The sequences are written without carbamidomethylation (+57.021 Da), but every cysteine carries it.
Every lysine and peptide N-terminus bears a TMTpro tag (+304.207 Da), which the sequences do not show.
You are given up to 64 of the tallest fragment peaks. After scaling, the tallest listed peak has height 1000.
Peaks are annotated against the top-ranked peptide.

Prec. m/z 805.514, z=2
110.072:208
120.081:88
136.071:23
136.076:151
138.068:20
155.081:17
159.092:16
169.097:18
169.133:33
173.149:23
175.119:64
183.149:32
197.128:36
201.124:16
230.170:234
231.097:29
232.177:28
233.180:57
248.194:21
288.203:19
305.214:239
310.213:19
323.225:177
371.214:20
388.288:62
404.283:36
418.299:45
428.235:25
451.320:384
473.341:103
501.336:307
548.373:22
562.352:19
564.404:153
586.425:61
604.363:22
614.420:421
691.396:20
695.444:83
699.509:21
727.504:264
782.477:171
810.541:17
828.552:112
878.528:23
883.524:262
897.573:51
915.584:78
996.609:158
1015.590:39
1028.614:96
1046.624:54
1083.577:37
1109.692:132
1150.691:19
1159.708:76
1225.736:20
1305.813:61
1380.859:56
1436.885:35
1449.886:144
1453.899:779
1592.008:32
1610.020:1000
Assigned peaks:
451.320 → y1 +K
564.404 → y2 +L
695.444 → y3 +M
782.477 → y4 +S
883.524 → y5 +T
996.609 → y6 +I
1109.692 → y7 +L
501.336 → b2 +PV
614.420 → b3 +L
727.504 → b4 +I
828.552 → b5 +T
915.584 → b6 +S
1046.624 → b7 +M
1159.708 → b8 +L
810.541 → b5-H2O
897.573 → b6-H2O
1028.614 → b7-H2O
473.341 → a2
586.425 → a3
699.509 → a4
1610.020 → precursor
305.214 → intact tag
Match: PVLITSMLK, near certain, 99%
Modified residues: only the fixed ones
Molecular formula: C62[13C]14H134N12[15N]4O18S
Bond coverage: 7 of 8
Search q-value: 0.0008
From protein: Titin (TTN, A0A9F5I8Y1)
Taxon: Python bivittatus
Observed mass: 1609.013 Da

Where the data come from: Sample organism: Python bivittatus. Conditions of this sample: material: heart ventricle tissue; mixed: pooled feeding timepoints (TMT multiplex). Cleaved with trypsin. Data acquired on Q Exactive HF-X. These are deconvoluted peaks, so an ion of higher charge, the precursor included, can appear at its 1+ m/z.